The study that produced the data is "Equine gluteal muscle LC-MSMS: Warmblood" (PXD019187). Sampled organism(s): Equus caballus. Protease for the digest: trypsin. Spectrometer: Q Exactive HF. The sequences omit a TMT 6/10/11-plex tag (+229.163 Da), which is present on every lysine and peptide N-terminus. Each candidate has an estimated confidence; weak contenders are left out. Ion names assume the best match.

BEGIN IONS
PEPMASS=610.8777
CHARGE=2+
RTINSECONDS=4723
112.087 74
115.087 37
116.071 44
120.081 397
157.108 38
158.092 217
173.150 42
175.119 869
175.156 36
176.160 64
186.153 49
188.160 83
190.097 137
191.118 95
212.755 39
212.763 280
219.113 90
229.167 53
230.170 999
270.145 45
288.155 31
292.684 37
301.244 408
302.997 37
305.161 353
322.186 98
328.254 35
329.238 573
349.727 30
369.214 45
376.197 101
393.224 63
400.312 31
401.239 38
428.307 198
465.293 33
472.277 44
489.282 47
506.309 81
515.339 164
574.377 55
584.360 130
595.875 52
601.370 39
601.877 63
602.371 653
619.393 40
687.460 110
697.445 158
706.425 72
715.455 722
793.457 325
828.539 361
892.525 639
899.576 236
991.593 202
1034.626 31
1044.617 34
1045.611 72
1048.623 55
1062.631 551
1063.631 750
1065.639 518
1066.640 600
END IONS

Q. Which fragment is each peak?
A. y1 +R at 175.12, y2 +F at 322.19, y3 +A at 393.22, y4 +L at 506.31, y5 +I at 619.39, y6 +S at 706.43, y7 +S at 793.46, y8 +V at 892.53, b1 +V at 329.24, b2 +V at 428.31, b3 +S at 515.34, b4 +S at 602.37, b5 +I at 715.46, b6 +L at 828.54, b7 +A at 899.58, y1-H2O at 157.11, y1-NH3 at 158.09, y2-NH3 at 305.16, y3-NH3 at 376.20, y4-NH3 at 489.28, b4-H2O at 584.36, b5-H2O at 697.45, a1 at 301.24, a2 at 400.31, a4 at 574.38, a5 at 687.46, p-H2O 2+ at 601.88, AF-CO internal at 191.12, AF internal at 219.11, SSI-H2O internal at 270.15, SSI internal at 288.16, SSIL internal at 401.24, immonium R-NH3 at 112.09, immonium F at 120.08, whole tag at 230.17

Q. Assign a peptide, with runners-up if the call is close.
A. VVSSILAFR - almost certain

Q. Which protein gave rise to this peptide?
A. N-acyl-aliphatic-L-amino acid amidohydrolase (ACY1, F6R8T8), residues 222 to 230.

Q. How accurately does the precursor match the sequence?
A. The mass error is -6.8 ppm, as the calculated m/z is 610.8819.

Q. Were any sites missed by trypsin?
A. No, none.